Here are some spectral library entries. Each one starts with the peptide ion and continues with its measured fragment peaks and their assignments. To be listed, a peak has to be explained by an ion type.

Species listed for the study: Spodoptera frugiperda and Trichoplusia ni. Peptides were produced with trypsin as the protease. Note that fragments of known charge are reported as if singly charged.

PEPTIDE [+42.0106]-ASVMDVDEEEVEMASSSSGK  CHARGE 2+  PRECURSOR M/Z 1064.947
-----
129.10, 10 [y1-H2O]
147.11, 7 [y1]
183.08, 8 [b2-H2O]
187.11, 15 [y2-NH3]
201.09, 16 [b2]
204.13, 13 [y2]
245.08, 5 [DE internal]
247.07, 12 [MD internal]
272.16, 20 [a3]
282.14, 81 [b3-H2O]
291.17, 19 [y3]
300.16, 100 [b3]
346.14, 21 [VMD internal]
374.12, 5 [DEE internal]
378.20, 19 [y4]
431.20, 24 [b4]
433.17, 27 [SVMD internal]
461.17, 7 [MDVD internal]
465.23, 23 [y5]
503.16, 5 [DEEE internal]
528.21, 5 [b5-H2O]
546.22, 27 [b5]
552.26, 44 [y6]
623.30, 26 [y7]
645.29, 15 [b6]
754.34, 26 [y8]
865.37, 6 [y9-H2O]
883.38, 26 [y9]
1111.49, 10 [y11]
1240.53, 7 [y12]
1369.57, 6 [y13]
1484.60, 16 [y14]
-----
Match probability: 99%

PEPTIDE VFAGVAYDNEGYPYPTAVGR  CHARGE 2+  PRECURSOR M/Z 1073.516
-----
120.08, 18 [imm(F)]
136.08, 9 [imm(Y)]
175.12, 13 [y1]
219.11, 5 [FA internal]
219.15, 22 [a2]
228.13, 20 [AGV internal]
232.14, 25 [y2]
235.11, 3 [AY internal]
247.14, 19 [b2]
270.14, 4 [PTA internal]
276.13, 13 [FAG internal]
299.17, 10 [AGVA internal]
318.18, 8 [b3]
331.21, 10 [y3]
341.11, 4 [DNE-H2O internal]
347.21, 18 [a4]
359.12, 10 [DNE internal]
369.21, 3 [PTAV internal]
375.20, 28 [b4]
402.25, 9 [y4]
446.28, 5 [a5]
474.27, 4 [b5]
503.30, 3 [y5]
583.32, 6 [y6-NH3]
600.35, 47 [y6]
763.41, 6 [y7]
843.44, 3 [y8-NH3]
860.46, 100 [y8]
1023.53, 13 [y9]
1080.55, 43 [y10]
1209.59, 13 [y11]
1306.60, 4 [y12-NH3]
1323.63, 35 [y12]
1421.64, 4 [y13-NH3]
1438.66, 27 [y13]
1601.72, 33 [y14]
1672.76, 39 [y15]
-----
Match probability: 99%

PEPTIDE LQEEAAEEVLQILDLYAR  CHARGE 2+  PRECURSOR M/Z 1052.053
-----
136.08, 15 [imm(Y)]
175.12, 42 [y1]
201.09, 19 [EA internal]
201.12, 9 [EV-CO internal]
225.12, 24 [b2-NH3]
229.11, 12 [EV internal]
241.08, 22 [EE-H2O internal]
242.15, 91 [b2]
246.16, 24 [y2]
258.11, 24 [QE internal]
259.09, 22 [EE internal]
272.12, 11 [EAA internal]
312.12, 27 [EEA-H2O internal]
330.13, 30 [EEA internal]
342.20, 10 [EVL internal]
354.16, 12 [b3-NH3]
358.16, 9 [EEV internal]
371.19, 42 [b3]
387.15, 13 [QEE internal]
401.17, 9 [EEAA internal]
409.22, 34 [y3]
458.19, 8 [QEEA internal]
472.24, 10 [a4]
500.23, 15 [b4]
522.30, 99 [y4]
571.27, 7 [b5]
637.33, 39 [y5]
642.31, 7 [b6]
750.41, 48 [y6]
863.50, 44 [y7]
900.39, 9 [b8]
974.53, 11 [y8-NH3]
991.56, 57 [y8]
1104.64, 100 [y9]
1203.71, 60 [y10]
1332.75, 69 [y11]
1461.79, 70 [y12]
1532.83, 73 [y13]
1603.86, 43 [y14]
1732.90, 19 [y15]
1861.96, 10 [y16]
-----
Match probability: 99%

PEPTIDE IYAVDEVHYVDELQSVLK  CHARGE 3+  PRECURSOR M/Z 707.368
-----
110.07, 21 [imm(H)]
129.10, 15 [y1-H2O]
130.09, 10 [y1-NH3]
136.08, 100 [imm(Y)]
143.12, 12 [AV-CO internal]
147.11, 18 [y1]
171.11, 8 [AV internal]
187.11, 3 [SV internal]
207.11, 8 [YA-CO internal]
215.10, 4 [VD internal]
215.14, 7 [y4-NH3^2]
235.11, 9 [YA internal]
237.14, 4 [VH internal]
242.15, 4 [LQ internal]
242.19, 3 [y2-H2O]
245.08, 14 [DE internal]
249.16, 79 [a2]
260.20, 22 [y2]
273.14, 4 [HY-CO internal]
277.15, 33 [b2]
286.14, 10 [AVD internal]
301.13, 7 [HY internal]
344.14, 10 [VDE internal]
348.19, 9 [b3]
358.16, 3 [DEL internal]
359.26, 3 [y3]
400.20, 4 [VHY internal]
415.18, 13 [AVDE internal]
446.30, 9 [y4]
481.20, 4 [DEVH internal]
574.35, 5 [y5]
687.44, 4 [y6]
816.50, 4 [y7]
931.51, 9 [y8]
1030.58, 19 [y9]
1193.64, 19 [y10]
1330.70, 33 [y11]
1772.90, 5 [y15]
1843.95, 9 [y16]
2007.00, 3 [y17]
-----
Match probability: 99%